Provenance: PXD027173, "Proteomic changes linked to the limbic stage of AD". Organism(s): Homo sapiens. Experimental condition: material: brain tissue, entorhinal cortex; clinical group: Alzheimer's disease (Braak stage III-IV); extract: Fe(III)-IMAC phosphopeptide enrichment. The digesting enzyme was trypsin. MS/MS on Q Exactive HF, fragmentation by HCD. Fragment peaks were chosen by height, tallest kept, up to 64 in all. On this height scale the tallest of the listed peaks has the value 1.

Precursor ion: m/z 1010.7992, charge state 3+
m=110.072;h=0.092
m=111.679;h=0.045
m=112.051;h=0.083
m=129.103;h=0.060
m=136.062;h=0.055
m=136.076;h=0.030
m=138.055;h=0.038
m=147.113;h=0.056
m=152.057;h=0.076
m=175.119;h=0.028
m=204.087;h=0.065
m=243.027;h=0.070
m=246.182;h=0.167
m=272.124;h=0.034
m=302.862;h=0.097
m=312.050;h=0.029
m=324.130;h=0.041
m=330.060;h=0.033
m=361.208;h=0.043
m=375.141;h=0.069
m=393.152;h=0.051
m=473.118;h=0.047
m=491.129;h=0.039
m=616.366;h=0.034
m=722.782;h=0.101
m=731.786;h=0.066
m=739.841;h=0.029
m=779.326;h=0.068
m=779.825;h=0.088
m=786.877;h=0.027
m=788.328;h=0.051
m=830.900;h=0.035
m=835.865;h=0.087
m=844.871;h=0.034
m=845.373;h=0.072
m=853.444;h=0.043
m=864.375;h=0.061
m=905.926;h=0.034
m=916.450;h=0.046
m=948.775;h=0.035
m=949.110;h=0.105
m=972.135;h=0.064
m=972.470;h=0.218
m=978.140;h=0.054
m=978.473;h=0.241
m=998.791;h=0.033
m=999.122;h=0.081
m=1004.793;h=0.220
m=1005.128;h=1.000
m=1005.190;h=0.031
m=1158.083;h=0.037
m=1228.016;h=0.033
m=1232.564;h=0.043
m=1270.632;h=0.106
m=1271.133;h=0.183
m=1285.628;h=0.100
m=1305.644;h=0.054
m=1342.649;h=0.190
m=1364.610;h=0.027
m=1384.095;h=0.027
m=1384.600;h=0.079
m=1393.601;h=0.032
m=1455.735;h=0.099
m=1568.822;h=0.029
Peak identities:
147.11,y1
246.18,y2
361.21,y3
616.37,y6
1285.63,y12
1342.65,y13
1455.74,y14
1568.82,y15
853.44,y16(2+)
1270.63,y24(2+)
948.78,y26(3+)
324.13,b3
491.13,b4
731.79,b13(2+)
788.33,b14(2+)
844.87,b15(2+)
129.10,y1-H2O
393.15,b4-H3PO4
473.12,b4-H2O
722.78,b13-H2O(2+)
779.33,b14-H2O(2+)
835.87,b15-H2O(2+)
864.38,b16-H2O(2+)
1228.02,b23-NH3(2+)
1384.10,b26-H2O(2+)
1384.60,b26-NH3(2+)
978.14,prec-H3PO4(3+)
1004.79,prec-H2O(3+)
1005.13,prec-NH3(3+)
110.07,imm(H)
136.08,imm(Y)
779.83,b14-H2O(2+)+i
949.11,y26(3+)+i
1271.13,y24(2+)+i
Likeliest peptide: EGHS[+79.9663]PEGSTVTYHLLGPQEEGEGVVDVK, 0.90
PTMs: phosphorylation on S4
Calculated monoisotopic mass: 3029.3655 Da
Mass error: +3.4 ppm
Backbone bonds with an ion: 12 of 27
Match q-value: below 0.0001
Protein: Peroxisomal membrane protein PEX14 (PEX14, O75381)
Residues: 279-306
Precursor neutral mass: 3029.376 Da
Residues the ladder does not order: E1-G2, P5-Y12, P17-E22, G23-V25